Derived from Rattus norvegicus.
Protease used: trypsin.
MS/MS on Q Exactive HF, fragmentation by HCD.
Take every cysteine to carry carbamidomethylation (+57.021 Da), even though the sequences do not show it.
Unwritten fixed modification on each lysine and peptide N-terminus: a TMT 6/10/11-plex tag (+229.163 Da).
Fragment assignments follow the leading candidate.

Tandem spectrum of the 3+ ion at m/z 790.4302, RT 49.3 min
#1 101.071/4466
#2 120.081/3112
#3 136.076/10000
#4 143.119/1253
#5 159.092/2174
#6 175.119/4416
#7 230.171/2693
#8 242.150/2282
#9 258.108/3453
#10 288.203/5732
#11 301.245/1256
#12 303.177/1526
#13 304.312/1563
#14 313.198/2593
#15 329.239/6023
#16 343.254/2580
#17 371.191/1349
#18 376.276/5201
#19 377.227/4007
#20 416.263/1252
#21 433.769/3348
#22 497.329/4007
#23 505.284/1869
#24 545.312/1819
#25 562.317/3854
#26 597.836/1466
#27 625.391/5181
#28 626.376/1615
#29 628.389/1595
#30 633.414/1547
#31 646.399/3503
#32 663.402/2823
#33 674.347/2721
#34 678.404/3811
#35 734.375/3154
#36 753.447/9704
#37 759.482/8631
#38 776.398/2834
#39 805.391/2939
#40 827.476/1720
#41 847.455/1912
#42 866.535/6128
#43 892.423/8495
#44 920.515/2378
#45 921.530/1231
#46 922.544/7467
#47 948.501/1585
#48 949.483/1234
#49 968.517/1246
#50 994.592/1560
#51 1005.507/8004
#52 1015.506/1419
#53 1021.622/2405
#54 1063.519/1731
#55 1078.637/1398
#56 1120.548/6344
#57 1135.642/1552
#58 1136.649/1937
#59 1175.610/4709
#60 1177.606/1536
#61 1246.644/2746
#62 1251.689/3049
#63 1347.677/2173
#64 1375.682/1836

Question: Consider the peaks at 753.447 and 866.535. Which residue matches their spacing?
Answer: Between the peaks lies a gap of 113.088, matching leucine or isoleucine (L/I), for which the residue mass is 113.084.

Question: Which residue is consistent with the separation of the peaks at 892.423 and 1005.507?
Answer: The match is leucine or isoleucine (L/I): gap 113.084, residue mass 113.084.

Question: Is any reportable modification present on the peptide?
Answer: The answer is no.

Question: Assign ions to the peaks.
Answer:
m/z 175.12: y1 +R
m/z 303.18: y2 +Q
m/z 416.26: y3 +L
m/z 545.31: y4 +E
m/z 674.35: y5 +E
m/z 805.39: y6 +M
m/z 892.42: y7 +S
m/z 1005.51: y8 +L
m/z 1175.61: y10 +GI
m/z 1246.64: y11 +A
m/z 1375.68: y12 +E
m/z 329.24: b1 +V
m/z 497.33: b3 +PA
m/z 625.39: b4 +Q
m/z 753.45: b5 +Q
m/z 866.54: b6 +L
m/z 994.59: b7 +Q
m/z 1251.69: b10 +EAG
m/z 301.25: a1
m/z 242.15: int AGI
m/z 258.11: int EAG
m/z 371.19: int LQE
m/z 101.07: immonium Q
m/z 230.17: whole tag

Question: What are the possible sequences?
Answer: VPAQQLQEAGILSMEELQR
Confidence in the match: 0.99